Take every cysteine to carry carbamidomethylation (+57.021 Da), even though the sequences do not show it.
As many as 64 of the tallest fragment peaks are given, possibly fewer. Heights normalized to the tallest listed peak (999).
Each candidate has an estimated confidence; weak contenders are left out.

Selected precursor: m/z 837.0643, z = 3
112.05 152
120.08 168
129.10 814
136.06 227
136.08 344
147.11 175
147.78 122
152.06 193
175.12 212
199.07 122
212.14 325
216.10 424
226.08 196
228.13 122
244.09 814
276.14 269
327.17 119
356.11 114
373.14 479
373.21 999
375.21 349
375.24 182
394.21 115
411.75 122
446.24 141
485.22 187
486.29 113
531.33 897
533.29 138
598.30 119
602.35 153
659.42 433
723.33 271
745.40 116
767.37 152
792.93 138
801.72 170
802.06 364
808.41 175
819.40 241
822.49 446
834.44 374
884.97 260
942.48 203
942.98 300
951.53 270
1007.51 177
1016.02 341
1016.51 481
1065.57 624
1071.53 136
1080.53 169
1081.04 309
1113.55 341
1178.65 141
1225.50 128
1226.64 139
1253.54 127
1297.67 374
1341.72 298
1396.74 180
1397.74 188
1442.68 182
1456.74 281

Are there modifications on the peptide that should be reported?
Affirmative: acetylation on the N-terminus and oxidation on M6.

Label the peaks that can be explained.
175.12 (y1), 375.24 (y3), 531.33 (y5), 659.42 (y6), 822.49 (y7), 411.75 (y7++), 951.53 (y8), 1065.57 (y9), 533.29 (y9++), 1178.65 (y10), 1341.72 (y11), 1456.74 (y12), 792.93 (y13++), 834.44 (y14-H2O++), 120.08 (immonium F), 136.08 (immonium Y)

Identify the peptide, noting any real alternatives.
[Acetyl]-NEEFDM[Oxidation]TKDYINEYKGVLSR (very likely)

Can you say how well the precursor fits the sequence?
The calculated value is m/z 837.0566, and the resulting error is +9.2 ppm.

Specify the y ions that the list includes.
y1, y3, y5, y6, y7, y8, y9, y10, y11, y12 and y13.